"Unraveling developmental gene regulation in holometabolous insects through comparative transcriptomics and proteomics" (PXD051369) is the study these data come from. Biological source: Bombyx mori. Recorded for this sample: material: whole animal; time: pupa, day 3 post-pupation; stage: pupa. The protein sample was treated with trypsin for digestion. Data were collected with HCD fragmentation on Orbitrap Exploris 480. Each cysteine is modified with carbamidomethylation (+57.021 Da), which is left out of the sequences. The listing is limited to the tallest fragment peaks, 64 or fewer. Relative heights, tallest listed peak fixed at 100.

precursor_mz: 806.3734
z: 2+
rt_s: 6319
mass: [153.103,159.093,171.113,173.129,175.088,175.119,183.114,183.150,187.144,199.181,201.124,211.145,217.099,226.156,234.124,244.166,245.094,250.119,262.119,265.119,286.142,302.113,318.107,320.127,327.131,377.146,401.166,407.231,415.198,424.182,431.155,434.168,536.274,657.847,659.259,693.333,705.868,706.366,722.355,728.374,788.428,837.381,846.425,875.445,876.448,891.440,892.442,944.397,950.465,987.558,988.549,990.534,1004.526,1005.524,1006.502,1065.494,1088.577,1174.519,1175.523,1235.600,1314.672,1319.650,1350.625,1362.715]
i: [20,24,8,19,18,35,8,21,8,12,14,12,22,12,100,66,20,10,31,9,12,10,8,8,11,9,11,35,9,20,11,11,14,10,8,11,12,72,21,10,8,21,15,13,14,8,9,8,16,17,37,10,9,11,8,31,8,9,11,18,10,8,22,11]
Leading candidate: NFDGLDIDWEYPK, probability 99%
Mods: none; Intensity explained: 45%; Bond coverage: 10 of 12; Measured neutral mass: 1610.732 Da; Order taken from the database: N1-F2, P12-K13
Peaks accounted for: 234.124 -> a2 | 244.166 -> y2 | 407.231 -> y3 | 1065.494 -> y8 | 262.119 -> b2 | 159.093 -> imm(W) | 1350.625 -> y11 | 837.381 -> y6 | 722.355 -> y5 | 245.094 -> b2-NH3 | 1235.600 -> y10 | 950.465 -> y7 | 536.274 -> y4 | 286.142 -> internal DGL | 226.156 -> y2-H2O | 431.155 -> internal DWE | 434.168 -> b4 | 401.166 -> internal DGLD | 415.198 -> internal IDW | 377.146 -> b3 | 320.127 -> internal FDG